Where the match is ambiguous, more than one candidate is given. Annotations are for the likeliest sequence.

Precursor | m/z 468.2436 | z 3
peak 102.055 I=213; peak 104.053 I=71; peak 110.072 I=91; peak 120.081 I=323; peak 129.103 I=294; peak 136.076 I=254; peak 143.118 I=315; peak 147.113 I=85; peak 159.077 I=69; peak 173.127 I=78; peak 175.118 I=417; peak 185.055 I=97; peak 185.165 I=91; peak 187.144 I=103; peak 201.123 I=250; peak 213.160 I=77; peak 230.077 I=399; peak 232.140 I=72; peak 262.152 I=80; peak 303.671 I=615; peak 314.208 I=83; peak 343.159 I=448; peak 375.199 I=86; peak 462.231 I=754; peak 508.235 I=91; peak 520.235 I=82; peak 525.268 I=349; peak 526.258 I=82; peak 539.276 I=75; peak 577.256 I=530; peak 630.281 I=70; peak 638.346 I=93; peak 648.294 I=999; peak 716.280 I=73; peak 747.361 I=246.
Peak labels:
y1	175.12
y3	375.20
y4	462.23
y5	577.26
y6	648.29
y7	747.36
b2	230.08
b3	343.16
y6-H2O	630.28
b5-H2O	525.27
b6-H2O	638.35
int(SA)	159.08
int(VT-CO)	173.13
int(LV-CO)	185.17
int(VT)	201.12
int(LV)	213.16
int(LVT)	314.21
imm(E)	102.06
Hits: {"DNLVTIVADSAER": "99%"}
Modified residues: none | Chemical formula: C58H99N17O23 | Calculated mass: 1401.7100 Da | Precursor mass error: -0.7 ppm | Matched intensity: 65% | Backbone bonds with an ion: 8 of 12 | Protein match: ATP synthase epsilon chain (atpC, P95790)

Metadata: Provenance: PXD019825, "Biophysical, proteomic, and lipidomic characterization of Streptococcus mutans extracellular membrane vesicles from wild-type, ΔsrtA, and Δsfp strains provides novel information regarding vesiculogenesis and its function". The origin of the sample is Streptococcus mutans serotype C. Sample details: material: cytoplasmic membrane; medium: Terleckyj defined medium; genotype: wild type. Digested with trypsin. Instrument used: Q Exactive HF.